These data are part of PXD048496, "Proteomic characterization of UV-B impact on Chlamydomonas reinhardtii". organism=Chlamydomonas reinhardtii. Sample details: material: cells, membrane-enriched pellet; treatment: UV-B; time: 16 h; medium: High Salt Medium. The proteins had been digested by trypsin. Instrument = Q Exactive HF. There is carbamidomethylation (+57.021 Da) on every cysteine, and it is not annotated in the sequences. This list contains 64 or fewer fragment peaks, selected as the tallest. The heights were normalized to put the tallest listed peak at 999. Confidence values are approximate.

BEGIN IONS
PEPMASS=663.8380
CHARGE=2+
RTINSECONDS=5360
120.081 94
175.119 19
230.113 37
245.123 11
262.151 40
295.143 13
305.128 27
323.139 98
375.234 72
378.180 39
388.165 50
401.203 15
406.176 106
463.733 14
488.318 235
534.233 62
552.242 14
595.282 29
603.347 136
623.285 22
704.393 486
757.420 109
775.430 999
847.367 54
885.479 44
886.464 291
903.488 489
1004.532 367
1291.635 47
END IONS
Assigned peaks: Imm-F (120.081), y1+ (175.119), internal-TQ (230.113), y2-NH3+ (245.123), y2+ (262.151), a2+ (295.143), b2-H2O+ (305.128), b2+ (323.139), y3+ (375.234), internal-ATDI (401.203), b3-H2O+ (406.176), y4+ (488.318), b4-H2O+ (534.233), b4+ (552.242), y5+ (603.347), b5+ (623.285), y6+ (704.393), y7-H2O+ (757.420), y7+ (775.430), y8-H2O+ (885.479), y8-NH3+ (886.464), y8+ (903.488), y9+ (1004.532)
Candidate peptides:
#1 (fo)-FFTQATDIISR	good
Modified residues: formylation on the N-terminus; Formula: C60H91N15O19; Monoisotopic mass: 1325.6616 Da; Share of listed intensity explained: 94%; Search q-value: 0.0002; Protein match: Photosystem I reaction center subunit VI, chloroplastic (PSAH, P13352); Position in protein: 69-79; Protein's organism: Chlamydomonas reinhardtii; Residues the ladder does not order: F1-F2